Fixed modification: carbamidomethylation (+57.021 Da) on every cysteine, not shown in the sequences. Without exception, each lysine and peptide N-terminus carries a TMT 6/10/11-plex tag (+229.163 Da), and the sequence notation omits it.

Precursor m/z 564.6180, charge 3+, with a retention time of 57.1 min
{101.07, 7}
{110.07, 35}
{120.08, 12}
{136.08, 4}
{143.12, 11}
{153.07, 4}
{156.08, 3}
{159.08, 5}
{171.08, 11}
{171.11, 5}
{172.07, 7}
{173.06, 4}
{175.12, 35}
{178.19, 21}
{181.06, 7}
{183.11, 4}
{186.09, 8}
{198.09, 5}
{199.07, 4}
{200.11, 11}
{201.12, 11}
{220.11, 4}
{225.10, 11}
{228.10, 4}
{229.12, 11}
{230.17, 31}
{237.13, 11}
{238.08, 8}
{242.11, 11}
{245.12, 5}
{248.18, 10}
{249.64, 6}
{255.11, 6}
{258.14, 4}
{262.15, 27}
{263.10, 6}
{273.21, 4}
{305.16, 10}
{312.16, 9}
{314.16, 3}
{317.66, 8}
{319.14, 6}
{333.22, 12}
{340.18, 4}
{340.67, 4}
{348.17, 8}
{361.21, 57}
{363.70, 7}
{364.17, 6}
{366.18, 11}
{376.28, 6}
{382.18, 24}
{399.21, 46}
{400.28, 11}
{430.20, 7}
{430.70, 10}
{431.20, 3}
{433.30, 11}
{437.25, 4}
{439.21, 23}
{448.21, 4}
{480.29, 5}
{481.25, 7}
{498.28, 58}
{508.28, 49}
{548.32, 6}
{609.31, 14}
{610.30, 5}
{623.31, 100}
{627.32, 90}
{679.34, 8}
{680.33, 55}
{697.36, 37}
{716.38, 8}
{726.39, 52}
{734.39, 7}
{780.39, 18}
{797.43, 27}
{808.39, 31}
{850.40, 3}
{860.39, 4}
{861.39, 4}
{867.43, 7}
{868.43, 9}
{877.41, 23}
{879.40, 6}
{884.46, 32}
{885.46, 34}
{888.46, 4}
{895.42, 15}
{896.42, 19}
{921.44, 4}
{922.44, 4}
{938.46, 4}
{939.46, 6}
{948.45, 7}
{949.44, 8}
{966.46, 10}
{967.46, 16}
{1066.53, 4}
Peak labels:
- y1, 175.12
- y2, 262.15
- y3, 399.21
- y3 2+, 200.11
- y4, 498.28
- y4 2+, 249.64
- y5, 627.32
- y5 2+, 314.16
- y6, 726.39
- y6 2+, 363.70
- y7, 797.43
- y8, 884.46
- b1, 361.21
- b2, 508.28
- b3, 623.31
- b4, 680.33
- b5, 808.39
- b6, 895.42
- b7, 966.46
- y2-NH3, 245.12
- y3-NH3, 382.18
- y4-NH3, 481.25
- y5-H2O, 609.31
- y5-NH3, 610.30
- y5-H2O 2+, 305.16
- y7-NH3, 780.39
- y8-NH3, 867.43
- b6-H2O, 877.41
- b7-H2O, 948.45
- b7-NH3, 949.44
- a1, 333.22
- a2, 480.29
- a7, 938.46
- AV-CO internal, 143.12
- SA internal, 159.08
- AV internal, 171.11
- DG internal, 173.06
- GQ internal, 186.09
- VE-CO internal, 201.12
- HS internal, 225.10
- VE internal, 229.12
- VH internal, 237.13
- SAV internal, 258.14
- FD internal, 263.10
- EVH-H2O internal, 348.17
- EVH internal, 366.18
- Imm-Q, 101.07
- Imm-H, 110.07
- Imm-F, 120.08
- intact tag, 230.17
- y8 isotope, 885.46
Call: MFDGQSAVEVHSR
Probability correct: 0.99
Next best: n/a
Formula: C69[13C]4H115N20[15N]O23S
Calculated mass: 1690.8300 Da
Error: +1.3 ppm
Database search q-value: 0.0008
Species: Homo sapiens
Cleavage: one end was not made by the enzyme

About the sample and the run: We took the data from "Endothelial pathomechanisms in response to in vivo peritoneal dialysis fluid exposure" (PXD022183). The sample under study is from Homo sapiens. enzyme=trypsin. Fragment spectra were generated by HCD and measured on Q Exactive.